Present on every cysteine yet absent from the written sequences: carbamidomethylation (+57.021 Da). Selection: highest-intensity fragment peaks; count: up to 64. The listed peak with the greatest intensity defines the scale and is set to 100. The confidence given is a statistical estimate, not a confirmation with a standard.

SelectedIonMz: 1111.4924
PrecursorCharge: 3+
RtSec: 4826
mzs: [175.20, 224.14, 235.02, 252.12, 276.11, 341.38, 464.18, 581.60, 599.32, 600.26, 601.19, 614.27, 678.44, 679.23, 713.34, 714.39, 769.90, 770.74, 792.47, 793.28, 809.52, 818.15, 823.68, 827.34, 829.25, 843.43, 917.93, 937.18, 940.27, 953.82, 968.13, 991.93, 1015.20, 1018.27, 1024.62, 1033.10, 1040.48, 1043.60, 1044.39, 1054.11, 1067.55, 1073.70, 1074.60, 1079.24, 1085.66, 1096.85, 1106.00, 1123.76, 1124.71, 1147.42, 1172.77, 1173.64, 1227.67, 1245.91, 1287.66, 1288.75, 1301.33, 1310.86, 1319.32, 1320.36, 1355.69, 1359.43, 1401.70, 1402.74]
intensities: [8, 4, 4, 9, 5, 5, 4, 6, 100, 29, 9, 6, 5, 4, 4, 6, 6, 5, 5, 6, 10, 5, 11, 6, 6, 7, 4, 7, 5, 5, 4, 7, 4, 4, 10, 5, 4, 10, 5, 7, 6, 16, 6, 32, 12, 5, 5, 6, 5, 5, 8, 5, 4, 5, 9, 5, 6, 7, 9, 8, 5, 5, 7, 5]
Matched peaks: y1+ +R 175.20, y2+ +T 276.11, y4++ +LL 252.12, y5+ +P 599.32, y6+ +D 714.39, y7+ +E 843.43, y9+ +AE 1043.60, y10+ +E 1172.77, y11+ +D 1287.66, y12+ +N 1401.70, y13++ +H 769.90, b3+ +AIR 341.38, b13-H3PO4+ 1355.69, b13-H3PO4++ 678.44, b20-H3PO4++ 1096.85, prec-H3PO4+++ 1079.24, y5+ 13C 600.26, y10+ 13C 1173.64, y11+ 13C 1288.75, y12+ 13C 1402.74
What it could be:
1) AIRS(ph)GNEEESGNEQVNHNDEAEEDPLLTR - 0.95
2) AIRSGNEEES(ph)GNEQVNHNDEAEEDPLLTR - 0.05
Same sequence; the site is what is uncertain.
Mods: phosphorylation on S4
Monoisotopic mass: 3331.4226 Da
Matched intensity: 50%
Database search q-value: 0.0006
Protein: Palmitoyltransferase AKR1 (AKR1, P39010)
Taxon: Saccharomyces cerevisiae
Measured neutral mass: 3331.455 Da

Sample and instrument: The sample is from Saccharomyces cerevisiae. Proteolysis: trypsin. The experiment used Orbitrap Fusion Lumos as its mass spectrometer. Fragment masses are of low resolution, good to about 0.5 m/z.